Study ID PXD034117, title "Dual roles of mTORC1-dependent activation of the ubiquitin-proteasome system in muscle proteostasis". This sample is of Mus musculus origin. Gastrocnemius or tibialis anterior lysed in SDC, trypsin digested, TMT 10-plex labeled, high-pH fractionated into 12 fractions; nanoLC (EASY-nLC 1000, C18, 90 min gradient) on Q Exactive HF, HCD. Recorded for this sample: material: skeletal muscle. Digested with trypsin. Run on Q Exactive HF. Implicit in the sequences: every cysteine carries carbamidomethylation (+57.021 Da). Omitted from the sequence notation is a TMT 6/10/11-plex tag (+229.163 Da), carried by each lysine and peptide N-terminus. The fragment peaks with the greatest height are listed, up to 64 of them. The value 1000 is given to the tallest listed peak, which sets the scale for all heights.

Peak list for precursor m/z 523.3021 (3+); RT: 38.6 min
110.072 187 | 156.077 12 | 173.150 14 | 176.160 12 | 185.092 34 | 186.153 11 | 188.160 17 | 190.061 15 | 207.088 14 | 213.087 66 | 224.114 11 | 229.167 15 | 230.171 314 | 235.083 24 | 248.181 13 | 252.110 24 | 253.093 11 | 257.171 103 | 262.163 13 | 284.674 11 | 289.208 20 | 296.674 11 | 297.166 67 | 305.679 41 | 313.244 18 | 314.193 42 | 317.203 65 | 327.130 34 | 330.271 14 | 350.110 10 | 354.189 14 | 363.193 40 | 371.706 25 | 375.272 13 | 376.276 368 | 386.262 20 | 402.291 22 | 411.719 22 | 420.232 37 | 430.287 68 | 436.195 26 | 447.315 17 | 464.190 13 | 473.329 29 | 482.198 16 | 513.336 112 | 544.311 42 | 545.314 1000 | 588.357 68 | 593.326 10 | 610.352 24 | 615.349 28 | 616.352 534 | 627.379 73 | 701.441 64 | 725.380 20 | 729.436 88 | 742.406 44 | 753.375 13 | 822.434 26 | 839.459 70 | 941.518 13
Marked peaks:
y1+ +K 376.28
y2+ +H 513.34
y2++ 257.17
y3+ +N 627.38
y3++ 314.19
y4+ +D 742.41
y4++ 371.71
y5+ +P 839.46
y5++ 420.23
b1+ +S 317.20
b2+ +L 430.29
b3+ +D 545.31
b4+ +A 616.35
b5+ +I 729.44
b7+ +PD 941.52
y3-NH3+ 610.35
y3-NH3++ 305.68
y4-NH3+ 725.38
y4-NH3++ 363.19
y5-NH3+ 822.43
y5-NH3++ 411.72
a1+ 289.21
a2+ 402.29
a4+ 588.36
a5+ 701.44
internal PD-CO 185.09
internal PD 213.09
internal NH-CO 224.11
internal NH 252.11
internal PDN 327.13
internal PDNH 464.19
imm H 110.07
cleaved tag 230.17
Match: SLDAIPDNHK, 99%
Modified residues: only the fixed ones
Precursor error: +4.7 ppm
Share of listed intensity explained: 87%
Backbone bonds with an ion: 9 of 9
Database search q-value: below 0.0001
Protein: F-actin-capping protein subunit beta (Capzb, P47757)
Protein positions: 245-254
Observed mass: 1566.884 Da
Residues the ladder does not order: none